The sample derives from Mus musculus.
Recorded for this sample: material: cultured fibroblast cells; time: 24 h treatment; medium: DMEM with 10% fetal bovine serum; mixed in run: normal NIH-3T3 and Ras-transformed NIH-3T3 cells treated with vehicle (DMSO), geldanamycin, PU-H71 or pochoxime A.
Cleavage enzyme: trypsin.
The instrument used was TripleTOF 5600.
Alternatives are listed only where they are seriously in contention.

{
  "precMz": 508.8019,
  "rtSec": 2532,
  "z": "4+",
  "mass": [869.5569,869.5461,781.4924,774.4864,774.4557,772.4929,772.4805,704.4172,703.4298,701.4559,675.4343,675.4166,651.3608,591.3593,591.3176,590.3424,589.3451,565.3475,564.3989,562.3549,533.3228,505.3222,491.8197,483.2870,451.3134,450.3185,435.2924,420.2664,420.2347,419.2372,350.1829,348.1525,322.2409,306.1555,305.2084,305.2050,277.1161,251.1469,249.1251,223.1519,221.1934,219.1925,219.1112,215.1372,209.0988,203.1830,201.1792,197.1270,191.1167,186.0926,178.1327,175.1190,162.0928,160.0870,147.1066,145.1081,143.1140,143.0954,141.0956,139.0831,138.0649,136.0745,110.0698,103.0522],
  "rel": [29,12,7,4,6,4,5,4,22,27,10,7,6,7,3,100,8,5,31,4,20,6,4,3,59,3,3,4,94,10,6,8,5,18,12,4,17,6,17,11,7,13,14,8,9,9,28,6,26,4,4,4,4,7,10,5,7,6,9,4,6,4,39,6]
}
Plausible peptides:
  [iTRAQ8plex]-DLGLAFEIPAHIK[iTRAQ8plex] (firm, 99%)
Modified residues: an iTRAQ 8-plex tag on the N-terminus and an iTRAQ 8-plex tag on K13 | Formula: C81[13C]14H154N22[15N]2O24 | Monoisotopic mass: 2031.1978 Da
Fragment annotation:
110.0698,imm(H)
191.1167,int AF-28
219.1112,int AF
223.1519,int HI-28
251.1469,int HI
277.1161,int FE
305.2084,whole tag
306.1555,int PAH
348.1525,int AFE
419.2372,int IPAH
420.2347,b1
451.3134,y1
491.8197,y6^2
505.3222,a2
533.3228,b2
562.3549,a3
564.3989,y2
590.3424,b3
675.4343,a4
701.4559,y3
703.4298,b4
772.4929,y4
774.4557,b5
869.5461,y5